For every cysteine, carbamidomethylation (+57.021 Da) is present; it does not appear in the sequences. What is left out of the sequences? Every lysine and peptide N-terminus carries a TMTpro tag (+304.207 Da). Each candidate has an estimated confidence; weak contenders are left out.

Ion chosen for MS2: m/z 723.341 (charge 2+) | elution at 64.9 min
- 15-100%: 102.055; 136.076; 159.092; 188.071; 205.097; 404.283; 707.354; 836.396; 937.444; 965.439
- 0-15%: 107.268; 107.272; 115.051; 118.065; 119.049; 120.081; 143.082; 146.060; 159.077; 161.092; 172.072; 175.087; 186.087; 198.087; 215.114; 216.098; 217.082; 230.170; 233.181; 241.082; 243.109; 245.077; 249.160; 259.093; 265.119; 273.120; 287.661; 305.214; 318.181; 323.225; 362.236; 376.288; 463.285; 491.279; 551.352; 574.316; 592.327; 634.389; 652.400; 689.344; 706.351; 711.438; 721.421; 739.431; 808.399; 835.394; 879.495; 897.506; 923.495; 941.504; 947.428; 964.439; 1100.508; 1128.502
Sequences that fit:
- GETDEEYLW: 99%
Bond coverage: 8 of 8 | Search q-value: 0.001 | Order not shown by the fragments: none
Assigned peaks: 102.055 imm E, 136.076 imm Y, 159.092 imm W, 205.097 y1, 217.082 internal TD, 241.082 internal EE-H2O, 245.077 internal DE, 259.093 internal EE, 305.214 cleaved tag, 318.181 y2, 362.236 b1, 463.285 a2, 491.279 b2, 574.316 b3-H2O, 592.327 b3, 689.344 b4-H2O, 707.354 b4, 808.399 a5, 836.396 b5, 937.444 a6, 947.428 b6-H2O, 965.439 b6, 1100.508 a7, 1128.502 b7

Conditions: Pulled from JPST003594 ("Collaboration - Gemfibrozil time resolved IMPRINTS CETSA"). The material is from Homo sapiens. Conditions of this sample: strain: PC3; fraction: 17. The digestion used trypsin. Tandem mass spectra were obtained on Q Exactive by means of HCD fragmentation.